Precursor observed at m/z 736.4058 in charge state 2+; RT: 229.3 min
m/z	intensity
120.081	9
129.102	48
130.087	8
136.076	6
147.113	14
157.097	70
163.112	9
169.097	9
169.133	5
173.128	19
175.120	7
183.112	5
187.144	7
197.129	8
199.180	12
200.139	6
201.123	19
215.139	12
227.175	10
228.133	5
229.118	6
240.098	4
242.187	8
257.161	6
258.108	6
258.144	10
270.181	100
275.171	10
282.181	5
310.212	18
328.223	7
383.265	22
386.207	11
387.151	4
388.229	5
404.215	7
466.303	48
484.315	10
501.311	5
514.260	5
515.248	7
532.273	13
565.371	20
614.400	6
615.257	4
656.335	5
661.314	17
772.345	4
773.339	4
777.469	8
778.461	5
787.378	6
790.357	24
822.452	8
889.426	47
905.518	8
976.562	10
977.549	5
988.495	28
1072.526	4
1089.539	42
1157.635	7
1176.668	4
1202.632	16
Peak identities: 129.102 a1+, 130.087 y1-NH3+, 147.113 y1+, 157.097 b1+, 173.128 int(TV-CO), 183.112 int(TV-H2O), 187.144 int(IT-CO), 197.129 int(IT-H2O), 199.180 int(II-CO), 201.123 int(TV), 215.139 int(IT), 227.175 int(II), 229.118 int(VE), 240.098 int(EQ-H2O), 242.187 a2+, 257.161 y2-H2O+, 258.108 int(EQ), 258.144 y2-NH3+, 270.181 b2+, 275.171 y2+, 310.212 int(IIT-H2O), 328.223 int(IIT), 383.265 b3+, 386.207 y3-H2O+, 387.151 int(EEQ), 404.215 y3+, 466.303 b4-H2O+, 484.315 b4+, 514.260 y4-H2O+, 515.248 y4-NH3+, 532.273 y4+, 565.371 b5-H2O+, 661.314 y5+, 772.345 y6-H2O+, 773.339 y6-NH3+, 790.357 y6+, 889.426 y7+, 988.495 y8+, 1089.539 y9+, 1202.632 y10+
Candidates, best first: {"(carb)-IIITVVEEQEQK": "99%"}
PTMs: carbamylation on the N-terminus | Monoisotopic mass: 1470.7930 Da | Share of listed intensity explained: 83% | Source protein: Plectin (PLEC, Q15149) | Location: 3095-3106 | Species: Homo sapiens | Observed mass: 1470.797 Da | Stretches of unproven order: none

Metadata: Source species: Homo sapiens. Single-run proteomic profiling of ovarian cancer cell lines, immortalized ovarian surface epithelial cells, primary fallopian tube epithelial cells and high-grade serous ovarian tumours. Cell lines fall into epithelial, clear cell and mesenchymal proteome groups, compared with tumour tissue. Conditions of this sample: material: cell line; strain: JHOS2. Digestion protease: trypsin. Dissociation method: HCD.